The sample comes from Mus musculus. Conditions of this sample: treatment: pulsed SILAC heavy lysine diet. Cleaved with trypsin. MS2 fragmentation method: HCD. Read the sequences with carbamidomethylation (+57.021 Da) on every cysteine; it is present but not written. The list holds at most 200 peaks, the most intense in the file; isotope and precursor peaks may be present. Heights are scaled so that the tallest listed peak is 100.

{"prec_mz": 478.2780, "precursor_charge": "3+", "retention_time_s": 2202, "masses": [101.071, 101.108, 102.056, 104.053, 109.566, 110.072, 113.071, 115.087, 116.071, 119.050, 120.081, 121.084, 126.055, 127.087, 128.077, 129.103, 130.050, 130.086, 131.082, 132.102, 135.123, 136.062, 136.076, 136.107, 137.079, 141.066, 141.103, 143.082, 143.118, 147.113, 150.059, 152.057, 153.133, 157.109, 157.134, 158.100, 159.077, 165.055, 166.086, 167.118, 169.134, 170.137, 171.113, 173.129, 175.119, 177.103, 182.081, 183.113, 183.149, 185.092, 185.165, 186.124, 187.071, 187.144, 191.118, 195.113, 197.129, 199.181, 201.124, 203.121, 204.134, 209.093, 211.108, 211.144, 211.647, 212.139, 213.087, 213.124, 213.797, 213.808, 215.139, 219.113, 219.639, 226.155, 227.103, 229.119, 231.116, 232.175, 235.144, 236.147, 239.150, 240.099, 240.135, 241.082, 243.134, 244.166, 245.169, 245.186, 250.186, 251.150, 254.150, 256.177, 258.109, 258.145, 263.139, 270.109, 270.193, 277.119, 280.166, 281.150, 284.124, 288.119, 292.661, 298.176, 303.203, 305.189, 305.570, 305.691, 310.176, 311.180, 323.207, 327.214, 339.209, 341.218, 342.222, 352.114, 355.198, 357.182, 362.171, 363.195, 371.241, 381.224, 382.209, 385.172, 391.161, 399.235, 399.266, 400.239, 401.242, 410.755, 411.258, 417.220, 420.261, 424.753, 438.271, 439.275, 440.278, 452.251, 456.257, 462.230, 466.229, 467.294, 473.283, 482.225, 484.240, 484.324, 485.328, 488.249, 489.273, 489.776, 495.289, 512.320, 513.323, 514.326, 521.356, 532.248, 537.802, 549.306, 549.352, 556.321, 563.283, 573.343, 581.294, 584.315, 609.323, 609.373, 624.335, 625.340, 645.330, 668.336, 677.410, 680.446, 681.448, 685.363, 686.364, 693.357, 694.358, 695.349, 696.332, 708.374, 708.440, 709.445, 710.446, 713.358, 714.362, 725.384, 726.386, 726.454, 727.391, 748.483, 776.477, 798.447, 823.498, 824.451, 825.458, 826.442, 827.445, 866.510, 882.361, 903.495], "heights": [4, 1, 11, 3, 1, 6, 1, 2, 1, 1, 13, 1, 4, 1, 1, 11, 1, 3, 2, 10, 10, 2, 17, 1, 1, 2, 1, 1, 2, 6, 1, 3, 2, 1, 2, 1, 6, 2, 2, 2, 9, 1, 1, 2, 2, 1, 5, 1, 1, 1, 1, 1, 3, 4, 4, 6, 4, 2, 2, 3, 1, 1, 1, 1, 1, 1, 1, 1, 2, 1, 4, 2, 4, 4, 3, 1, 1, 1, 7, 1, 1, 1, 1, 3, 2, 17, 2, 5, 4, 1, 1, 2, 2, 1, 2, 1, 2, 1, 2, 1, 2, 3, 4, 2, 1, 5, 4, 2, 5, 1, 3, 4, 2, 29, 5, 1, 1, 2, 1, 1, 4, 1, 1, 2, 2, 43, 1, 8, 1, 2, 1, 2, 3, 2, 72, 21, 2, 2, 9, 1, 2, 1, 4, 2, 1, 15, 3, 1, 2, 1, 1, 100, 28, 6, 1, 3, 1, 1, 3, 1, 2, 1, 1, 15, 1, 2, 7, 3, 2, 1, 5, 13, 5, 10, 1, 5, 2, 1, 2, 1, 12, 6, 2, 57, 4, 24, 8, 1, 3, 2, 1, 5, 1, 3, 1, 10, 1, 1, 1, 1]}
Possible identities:
* RLEIPVTGEPPPK	secure, 99%
PTMs: none
Elemental formula: C65H109N17O19
Monoisotopic mass: 1431.8086 Da
Explained intensity: 63%
Cleavages seen: 11 of 12
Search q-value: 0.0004
Measured neutral mass: 1431.812 Da
Cleavage: one end was not made by the enzyme
Explained peaks:
b(4): 512.320
y(4): 438.271
b(3): 399.235
y(3): 341.218
b(4) M+1: 513.323
y(7): 725.384
y(4) M+1: 439.275
y(2): 244.166
a(4): 484.324
a(6): 680.446
b(6): 708.440
Imm-E: 102.056
y(1)-H2O: 129.103
int(PV-CO): 169.134
y(7) M+1: 726.386
b(3) M+1: 400.239
y(6): 624.335
int(TG): 159.077
int(PP): 195.113
b(4) M+2: 514.326
y(1): 147.113
b(6) M+1: 709.445
y(3) M+1: 342.222
a(6) M+1: 681.448
b(5)++: 305.189
b(3)-H2O++: 191.118
int(PV): 197.129
y(4)++: 219.639
int(LE-CO): 215.139
a(3): 371.241
y(2)-H2O: 226.155
a(4) M+1: 485.328
y(3)-H2O: 323.207
y(8): 824.451
int(TGE): 288.119
y(6) M+1: 625.340
int(GE): 187.071
y(7) M+2: 727.391
y(1)-NH3: 130.086
y(4)-H2O: 420.261
int(EP): 227.103
int(VT): 201.124
b(2): 270.193
y(2) M+1: 245.169
int(VT-CO): 173.129
int(LE): 243.134
b(9)-H2O++: 489.273
y(4) M+2: 440.278
int(TG-H2O): 141.066
int(TGEP): 385.172
int(PVT): 298.176
b(8)-H2O++: 424.753
int(PP-CO): 167.118
int(PVT-H2O): 280.166
int(GEP): 284.124
b(5)++ M+1: 305.691
b(6) M+2: 710.446
int(TG-CO): 131.082
y(9)-H2O++: 452.251
b(5): 609.373
y(5)-H2O: 549.306
b(9)-H2O++ M+1: 489.776
int(IP-CO): 183.149
int(VTG-H2O): 240.135
b(3) M+2: 401.242
b(10)-H2O++: 537.802
int(PV-CO) M+1: 170.137
int(TGE-H2O): 270.109
b(4)-NH3: 495.289
int(PVTG): 355.198
y(9)-H2O: 903.495
int(IPVT): 411.258
int(EP-H2O): 209.093
b(3)-NH3: 382.209
int(VT-H2O): 183.113
b(3)-H2O: 381.224
int(VTG): 258.145
int(PVTGE): 484.240
y(7)++: 363.195
b(8): 866.510
int(PVTGEP): 581.294
y(3)++: 171.113
Imm-K: 101.108
b(2)-NH3++: 127.087
y(8) M+1: 825.458
int(IP): 211.144